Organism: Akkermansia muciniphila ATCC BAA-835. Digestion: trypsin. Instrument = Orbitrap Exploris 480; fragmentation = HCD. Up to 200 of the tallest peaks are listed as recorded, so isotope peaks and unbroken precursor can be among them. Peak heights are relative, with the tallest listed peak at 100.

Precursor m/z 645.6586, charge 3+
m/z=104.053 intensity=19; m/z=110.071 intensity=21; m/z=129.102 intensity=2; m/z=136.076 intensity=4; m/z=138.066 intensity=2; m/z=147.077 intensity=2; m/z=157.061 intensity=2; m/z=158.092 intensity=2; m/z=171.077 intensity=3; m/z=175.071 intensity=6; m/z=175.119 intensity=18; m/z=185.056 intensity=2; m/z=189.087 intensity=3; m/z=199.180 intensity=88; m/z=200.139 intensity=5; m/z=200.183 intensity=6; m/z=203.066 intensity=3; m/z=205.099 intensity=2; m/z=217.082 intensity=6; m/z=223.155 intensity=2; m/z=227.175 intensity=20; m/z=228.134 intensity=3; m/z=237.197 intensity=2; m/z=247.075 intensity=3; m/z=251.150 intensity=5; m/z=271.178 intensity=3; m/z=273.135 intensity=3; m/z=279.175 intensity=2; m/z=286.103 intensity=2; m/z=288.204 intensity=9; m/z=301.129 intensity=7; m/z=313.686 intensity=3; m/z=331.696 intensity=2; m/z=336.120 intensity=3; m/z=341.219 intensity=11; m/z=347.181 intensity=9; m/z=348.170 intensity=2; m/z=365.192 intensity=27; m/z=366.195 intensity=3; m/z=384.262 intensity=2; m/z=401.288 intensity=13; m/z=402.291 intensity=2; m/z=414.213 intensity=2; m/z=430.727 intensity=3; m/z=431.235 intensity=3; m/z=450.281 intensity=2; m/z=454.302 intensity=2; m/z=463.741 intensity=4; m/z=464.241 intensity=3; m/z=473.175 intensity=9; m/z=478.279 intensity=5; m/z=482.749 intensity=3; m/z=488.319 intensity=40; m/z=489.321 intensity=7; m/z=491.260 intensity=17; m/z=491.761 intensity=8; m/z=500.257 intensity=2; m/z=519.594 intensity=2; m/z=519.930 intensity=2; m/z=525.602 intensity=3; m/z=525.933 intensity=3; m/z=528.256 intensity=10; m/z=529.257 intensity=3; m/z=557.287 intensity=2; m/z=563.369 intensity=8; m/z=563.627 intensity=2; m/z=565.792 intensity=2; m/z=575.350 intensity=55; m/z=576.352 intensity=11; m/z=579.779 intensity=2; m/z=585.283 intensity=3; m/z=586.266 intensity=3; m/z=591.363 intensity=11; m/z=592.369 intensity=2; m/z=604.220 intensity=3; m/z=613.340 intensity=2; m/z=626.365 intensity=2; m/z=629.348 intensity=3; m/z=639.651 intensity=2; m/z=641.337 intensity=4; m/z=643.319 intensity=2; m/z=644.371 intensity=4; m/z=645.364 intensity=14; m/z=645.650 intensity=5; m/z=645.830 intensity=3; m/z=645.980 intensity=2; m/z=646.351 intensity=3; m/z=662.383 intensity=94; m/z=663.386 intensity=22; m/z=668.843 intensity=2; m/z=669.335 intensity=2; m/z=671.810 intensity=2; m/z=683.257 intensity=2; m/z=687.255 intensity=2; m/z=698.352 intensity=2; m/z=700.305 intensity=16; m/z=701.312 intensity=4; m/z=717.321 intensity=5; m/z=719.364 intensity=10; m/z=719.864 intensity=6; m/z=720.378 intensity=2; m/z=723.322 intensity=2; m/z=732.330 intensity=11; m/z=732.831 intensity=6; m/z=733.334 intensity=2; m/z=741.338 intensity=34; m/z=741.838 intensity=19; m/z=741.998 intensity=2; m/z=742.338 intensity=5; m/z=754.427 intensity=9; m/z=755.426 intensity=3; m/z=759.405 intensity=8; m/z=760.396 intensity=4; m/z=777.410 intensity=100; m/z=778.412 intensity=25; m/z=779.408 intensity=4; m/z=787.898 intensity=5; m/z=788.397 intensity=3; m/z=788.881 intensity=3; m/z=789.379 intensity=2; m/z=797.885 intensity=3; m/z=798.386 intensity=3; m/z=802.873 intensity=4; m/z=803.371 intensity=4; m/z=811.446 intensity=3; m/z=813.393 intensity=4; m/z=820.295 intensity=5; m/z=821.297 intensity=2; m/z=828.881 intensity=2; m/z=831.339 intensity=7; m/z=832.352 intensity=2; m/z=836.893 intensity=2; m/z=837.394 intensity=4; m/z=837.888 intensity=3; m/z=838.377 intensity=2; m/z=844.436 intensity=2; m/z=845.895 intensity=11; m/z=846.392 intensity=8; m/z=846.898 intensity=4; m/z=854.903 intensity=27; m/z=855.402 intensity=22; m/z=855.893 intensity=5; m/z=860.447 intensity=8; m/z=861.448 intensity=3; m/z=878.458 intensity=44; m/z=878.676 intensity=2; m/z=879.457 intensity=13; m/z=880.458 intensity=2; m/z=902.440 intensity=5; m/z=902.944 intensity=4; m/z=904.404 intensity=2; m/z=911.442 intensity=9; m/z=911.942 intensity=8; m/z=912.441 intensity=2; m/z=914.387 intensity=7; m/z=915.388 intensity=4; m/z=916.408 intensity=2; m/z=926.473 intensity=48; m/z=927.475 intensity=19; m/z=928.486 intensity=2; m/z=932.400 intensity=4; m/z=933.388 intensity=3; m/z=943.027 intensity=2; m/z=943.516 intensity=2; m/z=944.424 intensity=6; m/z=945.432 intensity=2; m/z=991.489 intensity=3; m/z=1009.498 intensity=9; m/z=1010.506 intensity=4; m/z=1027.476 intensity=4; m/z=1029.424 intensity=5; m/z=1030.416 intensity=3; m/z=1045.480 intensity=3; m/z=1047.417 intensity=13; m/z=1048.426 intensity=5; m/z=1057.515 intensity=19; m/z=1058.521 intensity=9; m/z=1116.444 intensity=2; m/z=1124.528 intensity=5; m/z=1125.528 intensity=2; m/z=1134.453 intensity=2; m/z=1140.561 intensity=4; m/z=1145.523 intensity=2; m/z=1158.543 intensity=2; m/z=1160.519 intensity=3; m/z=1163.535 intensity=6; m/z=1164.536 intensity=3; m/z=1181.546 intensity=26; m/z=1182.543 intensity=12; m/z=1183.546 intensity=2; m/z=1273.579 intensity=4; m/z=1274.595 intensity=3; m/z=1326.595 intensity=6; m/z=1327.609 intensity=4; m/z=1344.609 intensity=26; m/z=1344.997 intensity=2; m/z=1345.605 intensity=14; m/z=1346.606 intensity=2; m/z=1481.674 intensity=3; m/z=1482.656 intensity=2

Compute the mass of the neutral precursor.
1933.954 Da = 3 × (m/z − 1.00728).

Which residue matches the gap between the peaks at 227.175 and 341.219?
Spacing 114.044 -> asparagine (N), residue mass 114.043.

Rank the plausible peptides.
LINLHYGDMTDSSSLIR, probability 0.99

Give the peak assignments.
104.05 (Imm-M), 110.07 (Imm-H), 136.08 (Imm-Y), 147.08 (internal-SS-CO), 157.06 (internal-SS-H2O), 158.09 (y(1)-NH3), 175.07 (internal-SS), 175.12 (y(1)), 185.06 (internal-DS-H2O), 189.09 (internal-TD-CO), 199.18 (a(2)), 200.14 (internal-IN-CO), 200.18 (a(2) isotope), 203.07 (internal-DS), 217.08 (internal-TD), 223.16 (internal-LH-CO), 227.18 (b(2)), 228.13 (internal-IN), 247.08 (internal-DM), 251.15 (internal-LH), 271.18 (y(2)-NH3), 273.14 (internal-HY-CO), 279.18 (y(5)-H2O²⁺), 288.20 (y(2)), 301.13 (internal-HY), 331.70 (y(6)²⁺), 336.12 (internal-YGD), 341.22 (b(3)), 365.19 (internal-NLH), 366.20 (internal-NLH isotope), 384.26 (y(3)-NH3), 401.29 (y(3)), 402.29 (y(3) isotope), 414.21 (internal-LHY), 430.73 (y(8)-H2O²⁺), 454.30 (b(4)), 463.74 (b(8)²⁺), 464.24 (b(8)²⁺ isotope), 473.18 (internal-HYGD), 478.28 (internal-INLH), 488.32 (y(4)), 489.32 (y(4) isotope), 528.26 (internal-NLHY), 529.26 (internal-NLHY isotope), 563.37 (a(5)), 575.35 (y(5)), 576.35 (y(5) isotope), 579.78 (b(10)²⁺), 591.36 (b(5)), 592.37 (b(5) isotope), 639.65 (p-H2O³⁺), 662.38 (y(6)), 663.39 (y(6) isotope), 671.81 (b(12)-H2O²⁺), 732.33 (y(13)-H2O²⁺), 732.83 (y(13)-H2O²⁺ isotope), 733.33 (y(13)-H2O²⁺ 2nd isotope), 741.34 (y(13)²⁺), 741.84 (y(13)²⁺ isotope), 742.34 (y(13)²⁺ 2nd isotope), 754.43 (b(6)), 755.43 (b(6) isotope), 759.41 (y(7)-H2O), 777.41 (y(7)), 778.41 (y(7) isotope), 788.88 (y(14)-H2O²⁺), 789.38 (y(14)-H2O²⁺ isotope), 797.89 (y(14)²⁺), 798.39 (y(14)²⁺ isotope), 811.45 (b(7)), 845.90 (y(15)-H2O²⁺), 846.39 (y(15)-H2O²⁺ isotope), 846.90 (y(15)-H2O²⁺ 2nd isotope), 854.90 (y(15)²⁺), 855.40 (y(15)²⁺ isotope), 860.45 (y(8)-H2O), 861.45 (y(8)-H2O isotope), 878.46 (y(8)), 879.46 (y(8) isotope), 880.46 (y(8) 2nd isotope), 902.44 (y(16)-H2O²⁺), 902.94 (y(16)-H2O²⁺ isotope), 911.44 (y(16)²⁺), 911.94 (y(16)²⁺ isotope), 912.44 (y(16)²⁺ 2nd isotope), 926.47 (b(8)), 927.48 (b(8) isotope), 928.49 (b(8) 2nd isotope), 991.49 (y(9)-H2O), 1009.50 (y(9)), 1010.51 (y(9) isotope), 1057.52 (b(9)), 1058.52 (b(9) isotope), 1124.53 (y(10)), 1125.53 (y(10) isotope), 1140.56 (b(10)-H2O), 1163.54 (y(11)-H2O), 1164.54 (y(11)-H2O isotope), 1181.55 (y(11)), 1182.54 (y(11) isotope), 1183.55 (y(11) 2nd isotope), 1273.58 (b(11)), 1326.60 (y(12)-H2O), 1327.61 (y(12)-H2O isotope), 1344.61 (y(12)), 1345.61 (y(12) isotope), 1346.61 (y(12) 2nd isotope), 1481.67 (y(13))

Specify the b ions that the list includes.
b2, b3, b4, b5, b6, b7, b8, b9, b10 and b11.

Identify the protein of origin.
GDP-mannose 4,6-dehydratase (gmd, B2URI9), residues 61 to 77.

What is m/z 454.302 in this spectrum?
Ion b(4) is the peak at m/z 454.302: the first 4 residues (LINL), charge 1+.

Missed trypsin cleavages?
No missed sites.